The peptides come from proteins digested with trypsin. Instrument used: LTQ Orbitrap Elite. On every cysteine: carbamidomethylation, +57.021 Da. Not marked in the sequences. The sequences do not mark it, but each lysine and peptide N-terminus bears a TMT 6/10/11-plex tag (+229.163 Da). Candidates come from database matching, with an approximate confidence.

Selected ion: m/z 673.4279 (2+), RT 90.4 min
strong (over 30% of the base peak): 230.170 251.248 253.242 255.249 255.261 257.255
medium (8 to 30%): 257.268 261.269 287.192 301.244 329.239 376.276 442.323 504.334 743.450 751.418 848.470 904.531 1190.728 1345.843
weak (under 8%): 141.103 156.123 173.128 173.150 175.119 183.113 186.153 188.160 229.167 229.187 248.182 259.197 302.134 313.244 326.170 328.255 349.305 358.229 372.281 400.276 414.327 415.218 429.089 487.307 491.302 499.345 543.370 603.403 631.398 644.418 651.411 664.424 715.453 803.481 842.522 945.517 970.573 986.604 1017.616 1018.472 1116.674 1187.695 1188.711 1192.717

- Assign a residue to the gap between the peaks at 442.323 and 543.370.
  gap=101.047; residue=threonine (T); residue mass=101.048

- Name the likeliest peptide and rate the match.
  VITEAVQK - secure, 99%

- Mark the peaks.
  intact tag = 230.17 | a1 = 301.24 | internal TEA = 302.13 | b1 = 329.24 | y1 = 376.28 | a2 = 414.33 | internal ITEA = 415.22 | b2 = 442.32 | y2-NH3 = 487.31 | y2 = 504.33 | b3 = 543.37 | y3 = 603.40 | precursor-H2O++ = 664.42 | a5 = 715.45 | b5 = 743.45 | y5 = 803.48 | b6 = 842.52 | y6 = 904.53 | b7 = 970.57 | y7 = 1017.62 | precursor = 1345.84